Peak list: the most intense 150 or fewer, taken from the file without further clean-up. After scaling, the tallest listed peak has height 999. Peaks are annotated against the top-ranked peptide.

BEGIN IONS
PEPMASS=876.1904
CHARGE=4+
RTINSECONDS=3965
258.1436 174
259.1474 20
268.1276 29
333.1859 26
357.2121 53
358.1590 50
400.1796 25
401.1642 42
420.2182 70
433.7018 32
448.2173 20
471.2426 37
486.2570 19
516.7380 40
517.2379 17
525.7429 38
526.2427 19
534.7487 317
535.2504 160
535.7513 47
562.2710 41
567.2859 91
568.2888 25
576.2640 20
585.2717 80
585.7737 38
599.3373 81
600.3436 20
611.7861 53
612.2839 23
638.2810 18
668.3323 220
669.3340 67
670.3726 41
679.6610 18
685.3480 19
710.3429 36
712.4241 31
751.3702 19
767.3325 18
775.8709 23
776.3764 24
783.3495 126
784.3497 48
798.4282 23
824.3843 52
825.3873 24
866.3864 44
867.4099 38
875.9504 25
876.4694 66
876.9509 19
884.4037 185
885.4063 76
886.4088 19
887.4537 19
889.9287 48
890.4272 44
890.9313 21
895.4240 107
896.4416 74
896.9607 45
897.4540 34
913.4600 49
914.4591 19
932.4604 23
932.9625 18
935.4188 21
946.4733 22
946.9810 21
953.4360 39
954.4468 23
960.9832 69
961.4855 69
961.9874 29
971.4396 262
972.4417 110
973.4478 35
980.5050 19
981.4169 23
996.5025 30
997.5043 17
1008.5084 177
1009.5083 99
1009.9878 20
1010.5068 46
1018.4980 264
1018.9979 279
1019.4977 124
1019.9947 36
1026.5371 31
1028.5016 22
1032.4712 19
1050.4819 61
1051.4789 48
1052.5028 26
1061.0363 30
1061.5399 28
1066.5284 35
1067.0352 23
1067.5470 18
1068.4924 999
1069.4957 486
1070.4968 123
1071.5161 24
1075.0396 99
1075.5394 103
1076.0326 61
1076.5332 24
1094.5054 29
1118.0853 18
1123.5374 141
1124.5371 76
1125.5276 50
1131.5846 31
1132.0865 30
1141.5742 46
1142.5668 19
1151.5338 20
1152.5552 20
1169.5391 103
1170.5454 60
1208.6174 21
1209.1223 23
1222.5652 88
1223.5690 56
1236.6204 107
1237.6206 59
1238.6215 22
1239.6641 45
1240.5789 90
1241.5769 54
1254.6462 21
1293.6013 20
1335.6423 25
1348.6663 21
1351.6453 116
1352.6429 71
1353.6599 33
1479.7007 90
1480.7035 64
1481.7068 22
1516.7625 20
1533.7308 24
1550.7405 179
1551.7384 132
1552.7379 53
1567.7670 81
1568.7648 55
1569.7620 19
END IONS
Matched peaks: 333.1859 y3; 420.2182 y4; 567.2859 y5; 668.3323 y6; 884.4037 y8; 971.4396 y9; 1068.4924 y10; 534.7487 y10 2+; 1169.5391 y11; 585.2717 y11 2+; 1240.5789 y12; 258.1436 b2; 357.2121 b3; 710.3429 b6; 824.3843 b7; 895.4240 b8; 448.2173 b8 2+; 1008.5084 b9; 1123.5374 b10; 562.2710 b10 2+; 1236.6204 b11; 1351.6453 b12; 1479.7007 b13; 1550.7405 b14; 775.8709 b14 2+; 960.9832 b17 2+; 1018.4980 b18 2+; 1075.0396 b19 2+; 1131.5846 b20 2+; 433.7018 y8-H2O 2+; 953.4360 y9-H2O; 1050.4819 y10-H2O; 525.7429 y10-H2O 2+; 1151.5338 y11-H2O; 576.2640 y11-H2O 2+; 1222.5652 y12-H2O; 611.7861 y12-H2O 2+; 1335.6423 y13-H2O; 887.4537 b16-H2O 2+; 1009.9878 b18-NH3 2+; 1066.5284 b19-NH3 2+; 1208.6174 b22-H2O 2+; 358.1590 internal-IED; 401.1642 internal-PSTD; 471.2426 internal-IEDL; 486.2570 internal-KIED; 259.1474 b2 isotope; 526.2427 y10-H2O 2+ isotope; 535.2504 y10 2+ isotope; 535.7513 y10 2+ 2nd isotope; 568.2888 y5 isotope; 585.7737 y11 2+ isotope; 612.2839 y12-H2O 2+ isotope; 669.3340 y6 isotope; 776.3764 b14 2+ isotope; 825.3873 b7 isotope; 885.4063 y8 isotope; 886.4088 y8 2nd isotope; 954.4468 y9-H2O isotope; 961.4855 b17 2+ isotope; 961.9874 b17 2+ 2nd isotope; 972.4417 y9 isotope; 973.4478 y9 2nd isotope; 1009.5083 b9 isotope; 1010.5068 b9 2nd isotope; 1018.9979 b18 2+ isotope; 1019.4977 b18 2+ 2nd isotope; 1019.9947 b18 2+ 3rd isotope; 1051.4789 y10-H2O isotope; 1067.0352 b19-NH3 2+ isotope; 1069.4957 y10 isotope; 1070.4968 y10 2nd isotope; 1075.5394 b19 2+ isotope; 1076.0326 b19 2+ 2nd isotope; 1076.5332 b19 2+ 3rd isotope; 1124.5371 b10 isotope; 1132.0865 b20 2+ isotope; 1170.5454 y11 isotope; 1209.1223 b22-H2O 2+ isotope; 1223.5690 y12-H2O isotope; 1237.6206 b11 isotope; 1238.6215 b11 2nd isotope; 1241.5769 y12 isotope; 1352.6429 b12 isotope; 1480.7035 b13 isotope; 1481.7068 b13 2nd isotope; 1551.7384 b14 isotope; 1552.7379 b14 2nd isotope
Candidate: [+57.0215]-TVVTDHNAIDLDQAKIEDLLATPSTDTFSSAR (65%)

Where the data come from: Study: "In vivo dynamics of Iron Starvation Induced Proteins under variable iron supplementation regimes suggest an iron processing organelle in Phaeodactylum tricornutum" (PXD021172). The sample analysed here came from Phaeodactylum tricornutum. Experimental condition: material: cells. Protease: trypsin. Note that the instrument was Q Exactive Plus.